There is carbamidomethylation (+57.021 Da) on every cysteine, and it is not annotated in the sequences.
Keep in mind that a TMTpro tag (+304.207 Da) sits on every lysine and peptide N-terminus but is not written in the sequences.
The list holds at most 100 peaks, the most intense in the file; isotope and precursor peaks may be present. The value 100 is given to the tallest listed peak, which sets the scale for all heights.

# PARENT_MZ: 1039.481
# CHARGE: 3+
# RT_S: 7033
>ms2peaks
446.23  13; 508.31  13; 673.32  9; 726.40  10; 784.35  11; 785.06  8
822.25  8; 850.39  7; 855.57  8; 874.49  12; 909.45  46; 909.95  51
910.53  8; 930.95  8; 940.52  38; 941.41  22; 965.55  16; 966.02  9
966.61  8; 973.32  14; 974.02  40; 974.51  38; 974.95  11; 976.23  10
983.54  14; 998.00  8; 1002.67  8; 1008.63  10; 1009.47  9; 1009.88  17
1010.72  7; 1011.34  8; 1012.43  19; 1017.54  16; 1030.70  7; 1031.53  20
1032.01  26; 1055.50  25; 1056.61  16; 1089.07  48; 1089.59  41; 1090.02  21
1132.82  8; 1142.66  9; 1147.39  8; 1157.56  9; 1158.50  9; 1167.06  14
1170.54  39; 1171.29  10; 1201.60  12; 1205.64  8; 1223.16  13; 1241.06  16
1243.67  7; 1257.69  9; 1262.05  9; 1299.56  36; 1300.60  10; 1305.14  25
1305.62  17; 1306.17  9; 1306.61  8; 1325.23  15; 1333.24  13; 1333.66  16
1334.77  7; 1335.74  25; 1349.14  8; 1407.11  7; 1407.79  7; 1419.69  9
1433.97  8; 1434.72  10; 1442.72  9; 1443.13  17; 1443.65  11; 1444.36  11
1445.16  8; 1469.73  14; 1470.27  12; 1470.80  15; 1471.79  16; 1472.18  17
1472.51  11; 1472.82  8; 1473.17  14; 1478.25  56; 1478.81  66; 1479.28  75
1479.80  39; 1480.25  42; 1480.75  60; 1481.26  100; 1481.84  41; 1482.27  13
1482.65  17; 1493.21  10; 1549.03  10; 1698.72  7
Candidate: FCNVDDDELREYCIQAFESFVR, secure
Mods: only the fixed ones
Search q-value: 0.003
Species: Macaca mulatta
Measured neutral mass: 3115.421 Da
Order taken from the database: C2-N3, V4-D5, L9-R10, S19-V21
Explained peaks: 508.31 is y_4, 784.35 is y_6, 855.57 is y_7, 983.54 is y_8, 1419.69 is y_11, 909.95 is y_14++, 974.02 is y_15++, 1031.53 is y_16++, 1089.07 is y_17++, 1333.24 is y_21++, 726.40 is b_3, 940.52 is b_5, 1055.50 is b_6, 1170.54 is b_7, 1299.56 is b_8, 785.06 is b_10++, 930.95 is b_12++, 1011.34 is b_13++, 1167.06 is b_16++, 1241.06 is b_17++, 1305.14 is b_18++, 1471.79 is b_21++, 941.41 is b_5 M+1, 1056.61 is b_6 M+1, 1300.60 is b_8 M+1

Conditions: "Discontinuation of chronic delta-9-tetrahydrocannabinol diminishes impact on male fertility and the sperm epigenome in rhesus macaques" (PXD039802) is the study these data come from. The origin of the sample is Macaca mulatta. Sample conditions: run type: fraction series; material: seminal fluid; mixed conditions: pre-THC, moderate THC, heavy THC and post-discontinuation samples plus pooled reference. Digested with trypsin. The mass spectrometer was Orbitrap Fusion. Fragment m/z values are accurate only to about 0.5.